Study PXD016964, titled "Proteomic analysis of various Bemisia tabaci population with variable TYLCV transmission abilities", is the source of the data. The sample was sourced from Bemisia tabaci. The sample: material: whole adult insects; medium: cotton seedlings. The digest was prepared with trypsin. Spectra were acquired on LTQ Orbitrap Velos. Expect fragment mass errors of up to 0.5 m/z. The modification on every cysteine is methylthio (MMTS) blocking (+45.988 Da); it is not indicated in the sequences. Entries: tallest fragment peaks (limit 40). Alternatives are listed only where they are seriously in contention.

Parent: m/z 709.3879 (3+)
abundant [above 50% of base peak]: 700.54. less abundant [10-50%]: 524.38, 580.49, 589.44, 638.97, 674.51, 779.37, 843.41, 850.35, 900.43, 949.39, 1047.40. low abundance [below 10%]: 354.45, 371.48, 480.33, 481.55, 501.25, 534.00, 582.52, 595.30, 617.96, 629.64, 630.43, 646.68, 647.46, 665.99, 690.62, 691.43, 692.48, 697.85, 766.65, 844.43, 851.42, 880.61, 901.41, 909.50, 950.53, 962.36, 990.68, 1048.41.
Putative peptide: ILNVLHSNASQVAALDLGYK
Posterior probability: 0.99
Molecular formula: C95H156N26O29 | Theoretical neutral mass: 2125.1532 Da | Matched intensity: 47% | Cleavages seen: 8 of 19 | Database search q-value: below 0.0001 | From protein: NADH-ubiquinone oxidoreductase 75 kDa subunit, mitochondrial (BEMITA_LOCUS10417, A0A9P0AHB5) | Location: 515-534 | Organism: Bemisia tabaci
Peak assignments: 480.33 (y4), 580.49 (b11-H2O(2+)), 589.44 (b11(2+)), 595.30 (y5), 638.97 (b12(2+)), 674.51 (b13(2+)), 691.43 (y6-NH3), 766.65 (b15(2+)), 779.37 (y7), 850.35 (y8), 851.42 (y8 13C), 880.61 (b17(2+)), 900.43 (b18-NH3(2+) or b18-H2O(2+)), 949.39 (y9), 962.36 (b9), 990.68 (b19(2+))